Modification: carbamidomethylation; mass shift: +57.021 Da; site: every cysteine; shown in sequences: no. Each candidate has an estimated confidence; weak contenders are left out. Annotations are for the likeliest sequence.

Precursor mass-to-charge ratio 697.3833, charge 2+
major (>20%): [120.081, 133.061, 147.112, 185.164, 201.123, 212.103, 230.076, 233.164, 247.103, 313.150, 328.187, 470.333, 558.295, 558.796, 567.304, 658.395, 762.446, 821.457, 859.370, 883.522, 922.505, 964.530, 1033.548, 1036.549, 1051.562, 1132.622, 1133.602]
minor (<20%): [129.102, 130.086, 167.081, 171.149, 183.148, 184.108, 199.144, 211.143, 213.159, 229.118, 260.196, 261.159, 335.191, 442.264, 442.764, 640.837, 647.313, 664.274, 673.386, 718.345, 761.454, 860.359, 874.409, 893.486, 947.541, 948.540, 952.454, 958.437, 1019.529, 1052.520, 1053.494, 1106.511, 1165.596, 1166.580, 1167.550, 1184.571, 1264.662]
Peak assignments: y1+ 147.112, y2+ 260.196, y4+ 470.333, y6+ 658.395, y7+ 821.457, y8+ 922.505, y9+ 1036.549, y10+ 1133.602, y10++ 567.304, y11++ 640.837, b2+ 261.159, y1-H2O+ 129.102, y1-NH3+ 130.086, y9-NH3+ 1019.529, y10-H2O++ 558.295, y10-NH3++ 558.796, a2+ 233.164, PL-CO internal 183.148, PN-CO internal 184.108, PL internal 211.143, PN internal 212.103, PNT internal 313.150, PNTYGM internal 664.274, immonium F 120.081
Shortlist:
- LFPNTYGMPLIK, 99%
Modifications: none | Chemical formula: C67H104N14O16S | Calculated mass: 1392.7475 Da | Mass error: +3.2 ppm | Bonds covered: 9 of 11 | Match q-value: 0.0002 | Protein: Pyrophosphate--fructose 6-phosphate 1-phosphotransferase (pfp, A0AB37MFW5)
Probable second peptide in the scan: MNVRDNEVFTPIDLINAK (3+), giving y6+ 673.386, b7+ 859.370, y8+ 883.522, b8+ 958.437

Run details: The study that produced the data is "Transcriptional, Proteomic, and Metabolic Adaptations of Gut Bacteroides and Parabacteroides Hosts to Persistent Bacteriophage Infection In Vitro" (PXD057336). For digestion, trypsin was used. Acquisition: HCD on Orbitrap Exploris 480.